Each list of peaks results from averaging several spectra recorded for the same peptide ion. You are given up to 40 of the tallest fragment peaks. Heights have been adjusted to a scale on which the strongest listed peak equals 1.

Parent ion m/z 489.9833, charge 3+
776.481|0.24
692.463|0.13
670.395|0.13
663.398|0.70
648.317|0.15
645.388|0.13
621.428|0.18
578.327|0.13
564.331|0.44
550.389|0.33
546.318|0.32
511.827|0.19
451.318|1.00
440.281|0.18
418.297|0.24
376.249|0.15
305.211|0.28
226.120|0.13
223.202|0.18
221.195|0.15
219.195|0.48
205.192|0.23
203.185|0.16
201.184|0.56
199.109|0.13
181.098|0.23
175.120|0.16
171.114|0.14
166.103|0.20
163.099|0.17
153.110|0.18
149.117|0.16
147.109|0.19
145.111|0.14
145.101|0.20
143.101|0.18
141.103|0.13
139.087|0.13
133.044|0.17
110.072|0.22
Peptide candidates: {"(itraq8)-TGTVLAAVK(itraq8)": "99%"}
Mods: an iTRAQ 8-plex tag on the N-terminus and an iTRAQ 8-plex tag on K9 | Calculated monoisotopic mass: 1466.9282 Da | Matched intensity: 39% | Cleavages seen: 6 of 8 | Protein: tRNA-modifying protein YgfZ (ygfZ, P0ADE8) | Species: Escherichia coli | Stretches of unproven order: T1-T3
Fragment matches:
776.481|0.24 [b5+]
692.463|0.13 [y4+]
670.395|0.13 [?]
663.398|0.70 [b4+]
648.317|0.15 [?]
645.388|0.13 [b4-H2O+]
621.428|0.18 [y3+]
578.327|0.13 [?]
564.331|0.44 [b3+]
550.389|0.33 [y2+]
546.318|0.32 [b3-H2O+]
511.827|0.19 [?]
451.318|1.00 [y1+]
440.281|0.18 [?]
418.297|0.24 [?]
376.249|0.15 [?]
305.211|0.28 [cleaved tag]
226.120|0.13 [?]
223.202|0.18 [?]
221.195|0.15 [?]
219.195|0.48 [?]
205.192|0.23 [?]
203.185|0.16 [?]
201.184|0.56 [?]
199.109|0.13 [?]
181.098|0.23 [?]
175.120|0.16 [?]
171.114|0.14 [?]
166.103|0.20 [?]
163.099|0.17 [?]
153.110|0.18 [?]
149.117|0.16 [?]
147.109|0.19 [?]
145.111|0.14 [?]
145.101|0.20 [?]
143.101|0.18 [?]
141.103|0.13 [?]
139.087|0.13 [?]
133.044|0.17 [?]
110.072|0.22 [?]

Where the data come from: In terms of species, the sample is from Escherichia coli. Fragmentation was done with HCD.